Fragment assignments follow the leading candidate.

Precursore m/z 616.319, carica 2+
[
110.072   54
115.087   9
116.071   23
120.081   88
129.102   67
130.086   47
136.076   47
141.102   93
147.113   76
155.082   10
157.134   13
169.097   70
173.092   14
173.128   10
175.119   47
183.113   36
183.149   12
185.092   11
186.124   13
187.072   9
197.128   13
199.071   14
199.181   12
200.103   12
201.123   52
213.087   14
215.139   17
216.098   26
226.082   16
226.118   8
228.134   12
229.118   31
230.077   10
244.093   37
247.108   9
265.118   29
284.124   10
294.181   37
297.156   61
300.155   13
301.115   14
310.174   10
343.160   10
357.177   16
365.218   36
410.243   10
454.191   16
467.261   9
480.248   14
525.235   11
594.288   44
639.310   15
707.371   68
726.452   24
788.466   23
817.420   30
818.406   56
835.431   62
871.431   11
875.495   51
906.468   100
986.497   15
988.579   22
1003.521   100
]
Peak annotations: y(8) = 906.468, y(9) = 1003.521, internal PA-CO = 141.102, F immonium = 120.081, y(1) = 147.113, internal PA = 169.097, y(6) = 707.371, y(1)-H2O = 129.102, y(7) = 835.431, internal PAQ = 297.156, y(7)-NH3 = 818.406, a(2) = 201.123, y(1)-NH3 = 130.086, y(5) = 594.288, y(2) = 294.181, y(3) = 365.218, b(2) = 229.118, y(7)-H2O = 817.420, y(9)-NH3 = 986.497, internal PAQLND = 639.310, internal NDA = 301.115, y(4) = 480.248, internal DP = 213.087, internal LN = 228.134, internal AQ = 200.103, internal DP-CO = 185.092, internal DPA = 284.124, internal LND = 343.160, internal ND = 230.077, internal PAQL = 410.243, internal DA = 187.072
Hits: {"LDPAQLNDAFK": 0.99}
Formula: C55H86N14O18
Calculated mass: 1230.6245 Da
Explained intensity: 65%
Neutral mass: 1230.623 Da
Order taken from the database: L1-D2

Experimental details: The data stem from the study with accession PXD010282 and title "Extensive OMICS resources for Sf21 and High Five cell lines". Species listed for the study: Spodoptera frugiperda and Trichoplusia ni. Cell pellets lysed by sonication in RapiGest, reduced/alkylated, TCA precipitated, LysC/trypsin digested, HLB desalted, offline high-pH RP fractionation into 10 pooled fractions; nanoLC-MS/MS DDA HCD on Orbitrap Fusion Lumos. The sample: strain: Sf21; material: cells; extract: tryptic peptides, high pH reversed-phase prefractionated; method: MaxQuant Andromeda peak list, HCD FTMS. The protease used was trypsin. Fragments with a clear isotope pattern were recalculated as singly charged ions.